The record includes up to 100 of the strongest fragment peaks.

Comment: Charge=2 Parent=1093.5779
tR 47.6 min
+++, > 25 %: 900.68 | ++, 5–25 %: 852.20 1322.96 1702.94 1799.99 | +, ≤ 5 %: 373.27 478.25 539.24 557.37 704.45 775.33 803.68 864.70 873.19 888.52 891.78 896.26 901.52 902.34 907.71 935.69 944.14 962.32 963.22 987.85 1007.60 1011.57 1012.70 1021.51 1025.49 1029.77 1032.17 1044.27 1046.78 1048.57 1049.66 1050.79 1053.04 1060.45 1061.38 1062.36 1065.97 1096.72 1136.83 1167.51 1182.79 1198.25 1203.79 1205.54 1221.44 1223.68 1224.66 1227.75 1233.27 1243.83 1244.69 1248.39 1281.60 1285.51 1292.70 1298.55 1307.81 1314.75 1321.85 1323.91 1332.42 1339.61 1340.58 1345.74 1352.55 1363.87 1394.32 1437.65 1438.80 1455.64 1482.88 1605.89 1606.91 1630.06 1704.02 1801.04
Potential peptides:
#1 VLSSPPPADVSTFLAFPSPEK - confident
Modified residues: none | Chemical formula: C102H156N22O31 | Mass error: +4.8 ppm | Bonds covered: 12 of 20 | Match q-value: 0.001 | Protein match: Ran GTPase-activating protein 1 (RANGAP1, P46060)
Assignments:
  557.37 y5
  704.45 y6
  775.33 y7
  852.20 y16^2+
  888.52 y8
  900.68 y17^2+
  944.14 y18^2+
  1136.83 y10
  1223.68 y11
  1224.66 y11 isotope
  1322.96 y12
  1323.91 y12 isotope
  1437.65 y13
  1438.80 y13 isotope
  1605.89 y15
  1606.91 y15 isotope
  1702.94 y16
  1704.02 y16 isotope
  1799.99 y17
  1801.04 y17 isotope

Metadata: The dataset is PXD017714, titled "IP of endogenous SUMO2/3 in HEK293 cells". Species: Homo sapiens. The sample: strain: HEK293 Flp-In T-REx; material: cells; genotype: tetracycline-inducible BirA*-glucocorticoid receptor (wild type GR); treatment: vehicle (ethanol); time: 2 h; temperature: 37 °C (no heat shock); extract: SUMO2/3 immunoprecipitation. Protease for the digest: trypsin. The measurements used LTQ Orbitrap Elite as the mass spectrometer and CID for fragmentation. Fragments were measured at unit resolution, so match them within 0.5 m/z.